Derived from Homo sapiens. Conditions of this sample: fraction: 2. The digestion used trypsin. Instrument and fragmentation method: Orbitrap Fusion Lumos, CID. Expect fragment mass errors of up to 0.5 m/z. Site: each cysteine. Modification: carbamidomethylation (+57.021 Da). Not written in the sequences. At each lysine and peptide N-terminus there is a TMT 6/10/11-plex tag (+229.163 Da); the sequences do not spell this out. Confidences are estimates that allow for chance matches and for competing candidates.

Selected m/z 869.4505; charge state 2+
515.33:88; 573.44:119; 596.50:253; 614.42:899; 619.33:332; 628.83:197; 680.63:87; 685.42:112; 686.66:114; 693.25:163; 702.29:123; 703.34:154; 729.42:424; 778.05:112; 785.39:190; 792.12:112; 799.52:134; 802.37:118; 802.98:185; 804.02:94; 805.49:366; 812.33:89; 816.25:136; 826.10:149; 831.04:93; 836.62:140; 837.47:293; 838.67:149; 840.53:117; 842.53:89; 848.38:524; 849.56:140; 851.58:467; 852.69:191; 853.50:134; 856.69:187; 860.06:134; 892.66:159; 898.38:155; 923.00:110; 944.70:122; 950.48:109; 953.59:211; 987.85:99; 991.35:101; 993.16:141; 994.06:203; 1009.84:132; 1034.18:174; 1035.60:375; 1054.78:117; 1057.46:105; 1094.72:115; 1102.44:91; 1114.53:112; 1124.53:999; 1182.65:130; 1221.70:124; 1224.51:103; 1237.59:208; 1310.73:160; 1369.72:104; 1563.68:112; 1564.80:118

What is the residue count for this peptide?
Residues: 13.

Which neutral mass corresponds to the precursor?
It is 1736.886 Da, since (m/z − 1.00728) × 2 gives that value.

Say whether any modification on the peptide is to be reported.
Yes, the following: oxidation on M11.

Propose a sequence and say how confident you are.
ALTVPELTQQM[Oxidation]FD
How sure: 99%
Alternative assignments: nothing close

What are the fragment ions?
| m/z | ion |
|---|---|
| 1124.53 | y9 |
| 614.42 | b4 |
| 596.50 | b4-H2O |
| 953.59 | b7 |
| 785.39 | y6 |
| 1310.73 | b10 |
| 898.38 | y7 |
| 1182.65 | b9 |
| 840.53 | b6 |
| 1054.78 | b8 |
| 515.33 | b3 |

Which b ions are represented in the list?
b3, b4, b6, b7, b8, b9 and b10.

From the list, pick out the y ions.
y6, y7 and y9.